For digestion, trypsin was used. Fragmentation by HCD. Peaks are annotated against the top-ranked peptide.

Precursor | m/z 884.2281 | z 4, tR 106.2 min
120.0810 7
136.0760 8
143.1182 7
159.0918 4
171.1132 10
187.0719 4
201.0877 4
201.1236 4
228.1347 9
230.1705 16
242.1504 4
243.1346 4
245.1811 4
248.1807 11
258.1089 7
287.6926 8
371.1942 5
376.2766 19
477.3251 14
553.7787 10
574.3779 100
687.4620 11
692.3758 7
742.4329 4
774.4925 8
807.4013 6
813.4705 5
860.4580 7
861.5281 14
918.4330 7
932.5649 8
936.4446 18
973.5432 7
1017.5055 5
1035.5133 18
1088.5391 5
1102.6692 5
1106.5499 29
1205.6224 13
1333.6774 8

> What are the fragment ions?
[(376.2766, "y1+"), (477.3251, "y2+"), (574.3779, "y3+"), (287.6926, "y3++"), (687.4620, "y4+"), (774.4925, "y5+"), (861.5281, "y6+"), (932.5649, "y7+"), (1102.6692, "y9+"), (201.0877, "b2+"), (692.3758, "b6+"), (807.4013, "b7+"), (936.4446, "b8+"), (1035.5133, "b9+"), (1106.5499, "b10+"), (553.7787, "b10++"), (1205.6224, "b11+"), (1333.6774, "b12+"), (918.4330, "b8-H2O+"), (1017.5055, "b9-H2O+"), (1088.5391, "b10-H2O+"), (143.1182, "int VA-CO"), (171.1132, "int VA"), (187.0719, "int GE"), (201.1236, "int SL"), (228.1347, "int VQ"), (242.1504, "int LQ"), (243.1346, "int LE"), (258.1089, "int EQ"), (371.1942, "int QLE"), (230.1705, "intact tag")]

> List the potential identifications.
EALQHLDEVAVQLEQSLGEAATVAVASSLPTK[TMT6plex]
Reliability: almost certain
Also possible: -